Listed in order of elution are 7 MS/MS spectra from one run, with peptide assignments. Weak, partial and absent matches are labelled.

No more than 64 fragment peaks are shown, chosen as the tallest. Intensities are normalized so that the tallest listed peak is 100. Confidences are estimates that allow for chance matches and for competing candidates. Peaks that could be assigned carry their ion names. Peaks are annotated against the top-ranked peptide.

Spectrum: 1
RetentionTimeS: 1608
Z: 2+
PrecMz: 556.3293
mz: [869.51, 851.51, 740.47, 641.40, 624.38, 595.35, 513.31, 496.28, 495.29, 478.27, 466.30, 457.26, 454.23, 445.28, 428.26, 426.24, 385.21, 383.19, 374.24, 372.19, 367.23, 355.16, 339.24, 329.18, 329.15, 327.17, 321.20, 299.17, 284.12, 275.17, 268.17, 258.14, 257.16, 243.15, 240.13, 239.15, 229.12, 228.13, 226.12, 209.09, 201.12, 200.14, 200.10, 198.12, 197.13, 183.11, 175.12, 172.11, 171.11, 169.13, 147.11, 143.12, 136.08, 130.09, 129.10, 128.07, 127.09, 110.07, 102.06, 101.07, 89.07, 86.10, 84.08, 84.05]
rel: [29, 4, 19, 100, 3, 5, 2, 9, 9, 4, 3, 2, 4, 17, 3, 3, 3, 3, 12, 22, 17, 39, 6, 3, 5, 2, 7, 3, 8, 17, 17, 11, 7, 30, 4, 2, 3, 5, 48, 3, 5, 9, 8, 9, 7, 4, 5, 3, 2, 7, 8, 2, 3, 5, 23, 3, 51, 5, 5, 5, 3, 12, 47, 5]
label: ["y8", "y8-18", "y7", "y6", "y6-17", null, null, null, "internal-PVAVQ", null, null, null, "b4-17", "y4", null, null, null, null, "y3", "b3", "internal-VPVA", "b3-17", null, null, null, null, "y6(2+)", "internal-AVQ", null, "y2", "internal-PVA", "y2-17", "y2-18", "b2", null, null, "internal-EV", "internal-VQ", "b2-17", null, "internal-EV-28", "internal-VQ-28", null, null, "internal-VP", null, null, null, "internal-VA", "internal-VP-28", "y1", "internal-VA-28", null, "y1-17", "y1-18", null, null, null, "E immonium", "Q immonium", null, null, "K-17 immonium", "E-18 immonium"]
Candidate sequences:
- AK(carb)EVPVAVQK: 0.90
PTMs: carbamylation on K2
Precursor mass error: +3.9 ppm

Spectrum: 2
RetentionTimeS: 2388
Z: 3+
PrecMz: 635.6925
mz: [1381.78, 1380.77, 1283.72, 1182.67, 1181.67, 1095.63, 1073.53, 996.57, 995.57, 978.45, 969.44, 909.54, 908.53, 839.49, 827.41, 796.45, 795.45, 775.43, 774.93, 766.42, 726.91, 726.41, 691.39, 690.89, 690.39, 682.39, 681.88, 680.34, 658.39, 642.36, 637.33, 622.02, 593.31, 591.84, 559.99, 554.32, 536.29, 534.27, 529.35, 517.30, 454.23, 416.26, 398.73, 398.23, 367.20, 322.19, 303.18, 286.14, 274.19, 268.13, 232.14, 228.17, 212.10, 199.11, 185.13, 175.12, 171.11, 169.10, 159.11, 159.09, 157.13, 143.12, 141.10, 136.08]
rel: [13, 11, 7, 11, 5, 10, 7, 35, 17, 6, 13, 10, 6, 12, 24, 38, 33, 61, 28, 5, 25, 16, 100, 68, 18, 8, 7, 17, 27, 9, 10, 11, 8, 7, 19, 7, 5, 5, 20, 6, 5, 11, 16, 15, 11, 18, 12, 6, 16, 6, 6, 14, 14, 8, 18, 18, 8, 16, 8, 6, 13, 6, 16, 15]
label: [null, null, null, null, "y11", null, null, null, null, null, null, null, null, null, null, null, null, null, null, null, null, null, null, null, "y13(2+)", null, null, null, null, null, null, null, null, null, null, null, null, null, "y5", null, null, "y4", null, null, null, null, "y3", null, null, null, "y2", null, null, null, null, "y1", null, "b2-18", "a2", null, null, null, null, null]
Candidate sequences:
- SVK(carb)PAPTTVSIHDLIAGR: 0.30
- (carb)-SVKPAPTTVSIHDLIAGR: 0.10
- anything else: 0.60
Localization is not certain.

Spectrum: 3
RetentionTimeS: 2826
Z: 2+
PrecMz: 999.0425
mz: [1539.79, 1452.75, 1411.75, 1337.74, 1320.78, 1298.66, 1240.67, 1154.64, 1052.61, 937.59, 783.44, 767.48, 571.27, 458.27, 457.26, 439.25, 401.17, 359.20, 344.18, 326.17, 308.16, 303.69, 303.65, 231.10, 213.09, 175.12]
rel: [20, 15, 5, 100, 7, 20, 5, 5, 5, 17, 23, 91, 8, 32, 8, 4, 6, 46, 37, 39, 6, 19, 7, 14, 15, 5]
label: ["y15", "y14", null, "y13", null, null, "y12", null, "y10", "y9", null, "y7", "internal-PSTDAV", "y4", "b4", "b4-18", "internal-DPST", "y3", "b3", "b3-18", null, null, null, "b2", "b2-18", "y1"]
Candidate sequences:
- ETLLSDPSTDAVPLVVPSR via the M+1 peak: 0.99
PTMs: none

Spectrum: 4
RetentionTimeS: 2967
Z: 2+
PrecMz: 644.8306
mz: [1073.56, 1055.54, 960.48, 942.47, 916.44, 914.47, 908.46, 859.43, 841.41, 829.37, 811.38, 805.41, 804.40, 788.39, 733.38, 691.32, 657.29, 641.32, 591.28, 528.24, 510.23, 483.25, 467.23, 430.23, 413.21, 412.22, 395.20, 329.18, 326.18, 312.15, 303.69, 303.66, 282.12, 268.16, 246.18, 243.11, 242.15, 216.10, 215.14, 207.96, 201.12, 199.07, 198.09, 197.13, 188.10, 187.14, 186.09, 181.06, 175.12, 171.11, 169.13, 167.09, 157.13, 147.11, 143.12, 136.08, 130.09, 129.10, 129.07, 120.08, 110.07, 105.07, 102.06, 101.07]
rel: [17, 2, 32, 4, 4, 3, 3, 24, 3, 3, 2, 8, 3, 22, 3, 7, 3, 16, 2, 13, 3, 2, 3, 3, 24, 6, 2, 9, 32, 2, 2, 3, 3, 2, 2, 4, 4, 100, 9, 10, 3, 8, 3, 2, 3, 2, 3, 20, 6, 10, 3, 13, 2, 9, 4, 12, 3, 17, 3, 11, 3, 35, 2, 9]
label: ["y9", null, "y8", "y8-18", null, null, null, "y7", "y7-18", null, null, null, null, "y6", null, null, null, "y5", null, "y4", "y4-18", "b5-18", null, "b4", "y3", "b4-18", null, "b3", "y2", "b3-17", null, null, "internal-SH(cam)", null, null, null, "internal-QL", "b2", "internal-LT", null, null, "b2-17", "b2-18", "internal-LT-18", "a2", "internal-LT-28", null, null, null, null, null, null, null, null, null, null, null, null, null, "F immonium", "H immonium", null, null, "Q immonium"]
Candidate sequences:
- SQLTAFLDSH(cam)L: 0.75
- anything else: 0.25

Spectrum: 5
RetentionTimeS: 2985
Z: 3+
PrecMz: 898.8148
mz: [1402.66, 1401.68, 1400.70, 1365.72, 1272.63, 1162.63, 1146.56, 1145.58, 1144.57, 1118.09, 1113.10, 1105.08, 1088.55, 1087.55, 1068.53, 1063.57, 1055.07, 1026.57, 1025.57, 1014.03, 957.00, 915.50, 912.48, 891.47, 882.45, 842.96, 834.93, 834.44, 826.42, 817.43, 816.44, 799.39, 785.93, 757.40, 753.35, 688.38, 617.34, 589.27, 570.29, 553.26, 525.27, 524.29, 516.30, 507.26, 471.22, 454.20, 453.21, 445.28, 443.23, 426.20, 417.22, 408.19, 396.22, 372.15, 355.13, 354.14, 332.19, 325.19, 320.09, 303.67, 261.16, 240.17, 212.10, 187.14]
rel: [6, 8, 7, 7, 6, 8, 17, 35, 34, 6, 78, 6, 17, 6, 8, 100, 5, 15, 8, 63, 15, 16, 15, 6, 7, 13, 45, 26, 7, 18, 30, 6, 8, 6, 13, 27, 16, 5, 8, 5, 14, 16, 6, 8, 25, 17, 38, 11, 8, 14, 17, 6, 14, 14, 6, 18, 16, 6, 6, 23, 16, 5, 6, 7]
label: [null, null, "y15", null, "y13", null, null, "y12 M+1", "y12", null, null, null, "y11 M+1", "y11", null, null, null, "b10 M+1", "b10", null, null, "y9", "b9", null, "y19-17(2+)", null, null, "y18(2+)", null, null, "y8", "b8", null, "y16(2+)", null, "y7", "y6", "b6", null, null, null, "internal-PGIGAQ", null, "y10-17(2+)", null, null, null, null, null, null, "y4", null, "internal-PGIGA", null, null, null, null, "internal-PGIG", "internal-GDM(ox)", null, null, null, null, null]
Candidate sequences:
- GIVGDM(ox)PLLIPGIGAQGGDVQATVNAGR via the M+2 peak: 0.98
PTMs: oxidation on M6

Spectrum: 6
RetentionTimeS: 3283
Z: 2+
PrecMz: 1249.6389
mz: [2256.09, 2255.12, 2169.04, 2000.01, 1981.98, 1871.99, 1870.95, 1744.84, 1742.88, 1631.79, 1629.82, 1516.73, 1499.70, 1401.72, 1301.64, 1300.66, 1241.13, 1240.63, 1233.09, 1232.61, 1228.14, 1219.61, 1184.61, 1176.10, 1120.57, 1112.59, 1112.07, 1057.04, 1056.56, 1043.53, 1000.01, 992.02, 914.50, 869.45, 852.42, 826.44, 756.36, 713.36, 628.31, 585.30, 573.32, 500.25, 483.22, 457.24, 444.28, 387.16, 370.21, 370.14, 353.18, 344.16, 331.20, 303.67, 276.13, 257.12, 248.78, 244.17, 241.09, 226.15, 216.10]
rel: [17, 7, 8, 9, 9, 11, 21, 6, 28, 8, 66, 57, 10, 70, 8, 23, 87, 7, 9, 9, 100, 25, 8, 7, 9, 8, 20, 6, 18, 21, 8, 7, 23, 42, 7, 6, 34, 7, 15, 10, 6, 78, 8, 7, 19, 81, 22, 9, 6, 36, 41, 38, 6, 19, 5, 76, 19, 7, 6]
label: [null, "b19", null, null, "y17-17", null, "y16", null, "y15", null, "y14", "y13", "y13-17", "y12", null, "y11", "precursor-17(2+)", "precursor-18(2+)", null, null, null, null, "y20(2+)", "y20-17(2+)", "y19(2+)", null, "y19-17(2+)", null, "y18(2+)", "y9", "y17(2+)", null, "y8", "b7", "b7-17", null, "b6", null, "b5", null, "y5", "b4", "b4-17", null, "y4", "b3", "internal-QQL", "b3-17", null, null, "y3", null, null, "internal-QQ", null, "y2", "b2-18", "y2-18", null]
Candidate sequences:
- (carb)-SQQLQQIIDTAWENRAELSPK: 0.85
- anything else: 0.15
PTMs: carbamylation on the N-terminus
Precursor mass error: +2.9 ppm

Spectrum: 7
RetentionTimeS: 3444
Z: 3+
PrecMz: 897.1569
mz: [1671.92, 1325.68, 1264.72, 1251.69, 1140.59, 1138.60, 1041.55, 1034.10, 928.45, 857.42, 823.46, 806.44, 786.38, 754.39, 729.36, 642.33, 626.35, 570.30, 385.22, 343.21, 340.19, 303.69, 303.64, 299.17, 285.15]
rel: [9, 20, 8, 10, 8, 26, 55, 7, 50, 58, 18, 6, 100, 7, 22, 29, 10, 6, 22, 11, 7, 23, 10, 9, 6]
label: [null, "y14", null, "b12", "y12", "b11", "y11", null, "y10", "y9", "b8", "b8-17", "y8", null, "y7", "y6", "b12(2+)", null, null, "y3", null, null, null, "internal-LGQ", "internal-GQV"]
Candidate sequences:
- AGVKPE(me)QVSEVILGQVLAAGSGQNPAR: 0.25
- AGVK(me)PEQVSEVILGQVLAAGSGQNPAR: 0.10
- anything else: 0.65
Localization is not certain.

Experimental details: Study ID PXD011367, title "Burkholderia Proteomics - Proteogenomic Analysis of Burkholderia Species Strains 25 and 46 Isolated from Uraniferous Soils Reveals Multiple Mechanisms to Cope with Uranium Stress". The sample originates from Burkholderia sp. H5.7(2011). Sample conditions: strain: SRS-46; genome: SAMN08567954; material: cells; treatment: uranyl nitrate; dose: 1000 µM uranium; time: 1 day; medium: 4 M medium with 0.04% yeast extract. Proteolysis was carried out with trypsin. The peptides were measured on Q Exactive.